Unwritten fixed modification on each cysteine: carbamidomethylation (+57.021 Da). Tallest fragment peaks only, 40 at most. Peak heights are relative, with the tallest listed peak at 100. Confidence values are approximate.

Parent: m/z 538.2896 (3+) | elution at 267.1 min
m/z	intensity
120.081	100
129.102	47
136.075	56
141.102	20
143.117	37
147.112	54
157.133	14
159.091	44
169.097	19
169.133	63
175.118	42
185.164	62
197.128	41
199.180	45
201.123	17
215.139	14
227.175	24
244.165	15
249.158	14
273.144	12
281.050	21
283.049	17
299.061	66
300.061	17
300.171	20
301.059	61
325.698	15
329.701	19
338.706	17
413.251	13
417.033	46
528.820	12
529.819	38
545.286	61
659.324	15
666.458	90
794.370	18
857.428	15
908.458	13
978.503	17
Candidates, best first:
1. ILWLETPTNPCLR - 0.99
Theoretical neutral mass: 1611.8443 Da | Error: +1.7 ppm | Explained intensity: 20% | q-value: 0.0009 | Protein: cystathionine gamma-lyase (TRIADDRAFT_64137, B3S3V3) | Location: 148-160
Fragment annotation: {"175.12": "y1 +R", "545.29": "y4 +PCL", "273.14": "y4++", "659.32": "y5 +N", "857.43": "y7 +PT", "227.18": "b2 +IL", "413.25": "b3 +W", "199.18": "a2", "159.09": "W immonium"}

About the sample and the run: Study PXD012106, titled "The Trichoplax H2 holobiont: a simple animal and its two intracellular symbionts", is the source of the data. The sample was taken from Trichoplax sp. H2. FASP digestion of pooled Trichoplax (10 or 30 animals), 0.8-3 ug peptide, nanoLC 75 cm C18 column with 460 min gradient, Q Exactive Plus. Sample details: material: whole animals. Digested with trypsin. Fragmentation was done with HCD.